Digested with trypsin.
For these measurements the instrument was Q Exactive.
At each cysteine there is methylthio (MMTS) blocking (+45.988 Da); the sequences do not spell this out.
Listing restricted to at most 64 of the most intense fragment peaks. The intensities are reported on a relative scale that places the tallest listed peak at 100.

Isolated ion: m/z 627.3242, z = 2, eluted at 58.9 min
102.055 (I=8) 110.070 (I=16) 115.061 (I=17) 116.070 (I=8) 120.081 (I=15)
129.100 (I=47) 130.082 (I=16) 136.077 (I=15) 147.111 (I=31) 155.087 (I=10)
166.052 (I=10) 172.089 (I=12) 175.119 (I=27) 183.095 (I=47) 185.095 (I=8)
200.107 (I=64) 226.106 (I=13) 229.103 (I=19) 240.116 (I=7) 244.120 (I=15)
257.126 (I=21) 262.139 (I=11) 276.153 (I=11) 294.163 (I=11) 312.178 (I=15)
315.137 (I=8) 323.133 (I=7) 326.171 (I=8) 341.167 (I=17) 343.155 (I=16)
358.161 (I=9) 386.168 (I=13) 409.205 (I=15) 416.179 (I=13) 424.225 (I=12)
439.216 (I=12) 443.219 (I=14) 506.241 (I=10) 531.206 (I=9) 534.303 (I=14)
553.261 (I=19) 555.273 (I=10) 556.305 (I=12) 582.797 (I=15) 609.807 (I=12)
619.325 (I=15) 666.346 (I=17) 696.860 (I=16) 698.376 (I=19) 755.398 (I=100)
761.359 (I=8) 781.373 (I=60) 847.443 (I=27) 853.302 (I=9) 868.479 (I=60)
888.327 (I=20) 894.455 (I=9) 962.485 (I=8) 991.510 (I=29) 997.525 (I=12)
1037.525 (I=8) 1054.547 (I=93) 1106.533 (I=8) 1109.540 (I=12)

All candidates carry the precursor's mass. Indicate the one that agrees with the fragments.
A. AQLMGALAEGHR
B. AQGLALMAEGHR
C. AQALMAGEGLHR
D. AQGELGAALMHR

D, peptide AQGELGAALMHR. Ion matches (b and y): 3 for A, 5 for B, 3 for C and 11 for D.

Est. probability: 99%
What each peak is:
- 102.055: immonium E
- 110.070: immonium H
- 175.119: y1
- 257.126: b3
- 312.178: y2
- 386.168: b4
- 443.219: y3
- 556.305: y4
- 582.797: y11-H2O++
- 698.376: y6
- 755.398: y7
- 868.479: y8
- 997.525: y9
- 1037.525: y10-NH3
- 1054.547: y10